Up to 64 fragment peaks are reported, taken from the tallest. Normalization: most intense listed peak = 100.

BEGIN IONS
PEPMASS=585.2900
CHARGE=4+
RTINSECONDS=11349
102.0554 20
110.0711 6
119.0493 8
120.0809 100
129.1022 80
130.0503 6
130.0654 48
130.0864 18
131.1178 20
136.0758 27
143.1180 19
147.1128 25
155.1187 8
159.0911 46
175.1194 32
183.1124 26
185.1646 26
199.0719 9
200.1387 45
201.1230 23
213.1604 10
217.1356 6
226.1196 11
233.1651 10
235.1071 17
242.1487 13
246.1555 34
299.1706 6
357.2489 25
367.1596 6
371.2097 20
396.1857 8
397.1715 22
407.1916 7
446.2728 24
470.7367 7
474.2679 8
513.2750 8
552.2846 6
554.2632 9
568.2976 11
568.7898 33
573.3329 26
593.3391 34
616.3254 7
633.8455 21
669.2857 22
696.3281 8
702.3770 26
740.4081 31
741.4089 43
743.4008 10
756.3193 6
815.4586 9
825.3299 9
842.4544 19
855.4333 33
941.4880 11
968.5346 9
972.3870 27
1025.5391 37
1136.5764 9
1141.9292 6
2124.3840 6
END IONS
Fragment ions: y(1) = 147.1128, y(4) = 446.2728, y(5) = 593.3391, y(6) = 740.4081, y(7) = 855.4333, y(9) = 1025.5391, y(9)^2+ = 513.2750, y(11)^2+ = 633.8455, b(3) = 407.1916, b(4) = 554.2632, b(5) = 669.2857, b(6) = 756.3193, b(8) = 972.3870, y(1)-H2O = 129.1022, y(1)-NH3 = 130.0864, y(10)-NH3 = 1136.5764, y(10)-H2O^2+ = 568.2976, y(10)-NH3^2+ = 568.7898, int(LQG) = 299.1706, immonium E = 102.0554, immonium F = 120.0809, immonium Y = 136.0758, y(6) isotope = 741.4089
Plausible peptides:
1. KYDFDSSEVLQGLDFFGNKK as its M+1 isotope: 90%
PTMs: none
Elemental formula: C107H157N25O34
Matched intensity: 48%
Measured neutral mass: 2337.131 Da (M+1 peak)
Residues whose order the peaks leave open: K1-D3, S7-E8, L10-Q11, G12-L13, G17-K19

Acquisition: The specimen is from Homo sapiens. Proteome profiling of primary human endothelial cells and fibroblasts activated with interleukin 1-beta, fractionated into secreted, cytoplasmic and nuclear proteins and quantified label-free. This dataset holds the nuclear protein fraction of untreated (control) normal human dermal fibroblasts. Sample conditions: material: primary fibroblasts; treatment: untreated control; extract: nuclear protein fraction; method: LC-MS/MS Q Exactive, data-dependent, label-free. Digestion protease: trypsin. Method used for fragmentation: HCD.